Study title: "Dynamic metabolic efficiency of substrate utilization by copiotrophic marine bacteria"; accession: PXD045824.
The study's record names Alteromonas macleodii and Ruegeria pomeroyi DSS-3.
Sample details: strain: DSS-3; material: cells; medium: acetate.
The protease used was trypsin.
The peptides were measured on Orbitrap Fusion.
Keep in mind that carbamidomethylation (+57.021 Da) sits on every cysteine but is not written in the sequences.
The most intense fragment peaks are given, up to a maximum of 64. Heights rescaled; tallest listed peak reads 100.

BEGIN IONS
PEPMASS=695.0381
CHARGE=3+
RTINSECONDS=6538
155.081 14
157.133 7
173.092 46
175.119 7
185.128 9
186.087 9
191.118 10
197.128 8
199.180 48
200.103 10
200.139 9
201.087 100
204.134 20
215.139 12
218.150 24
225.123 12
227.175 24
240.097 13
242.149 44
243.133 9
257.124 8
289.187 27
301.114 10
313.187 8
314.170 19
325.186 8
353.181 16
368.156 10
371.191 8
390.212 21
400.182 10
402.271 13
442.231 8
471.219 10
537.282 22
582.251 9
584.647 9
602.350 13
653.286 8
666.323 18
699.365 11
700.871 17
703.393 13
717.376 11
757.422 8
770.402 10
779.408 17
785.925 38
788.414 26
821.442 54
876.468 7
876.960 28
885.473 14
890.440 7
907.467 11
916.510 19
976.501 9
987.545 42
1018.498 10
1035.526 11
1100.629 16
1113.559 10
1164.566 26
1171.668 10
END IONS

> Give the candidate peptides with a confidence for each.
AEIQAGLNDAIAKADAEIAAK (prob. 0.99)

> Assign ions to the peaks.
201.087 b2; 821.442 y17++; 173.092 a2; 242.149 IQ internal; 987.545 y10; 785.925 y16++; 876.960 y18-NH3++; 289.187 y3; 788.414 y8; 218.150 y2; 314.170 b3; 916.510 y9; 779.408 b8-H2O; 700.871 y14++; 1100.629 y11; 353.181 EIQ-H2O internal; 885.473 y18++; 402.271 y4; 602.350 y6; 225.123 EI-H2O internal; 215.139 EI-CO internal; 699.365 y7-H2O; 717.376 y7; 301.114 NDA internal; 770.402 y8-H2O; 1171.668 y12; 400.182 GLND internal; 200.103 QA internal; 243.133 EI internal; 185.128 AI internal; 200.139 y2-H2O; 313.187 IQA internal; 257.124 QAG internal; 371.191 EIQ internal; 442.231 b4; 876.468 y18-H2O++; 157.133 AI-CO internal

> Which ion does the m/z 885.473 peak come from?
That's y18++ at m/z 885.473, in other words the last 18 residues (QAGLNDAIAKADAEIAAK), charge 2+.

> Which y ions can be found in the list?
y2, y3, y4, y6, y7, y8, y9, y10, y11, y12, y14, y16, y17 and y18.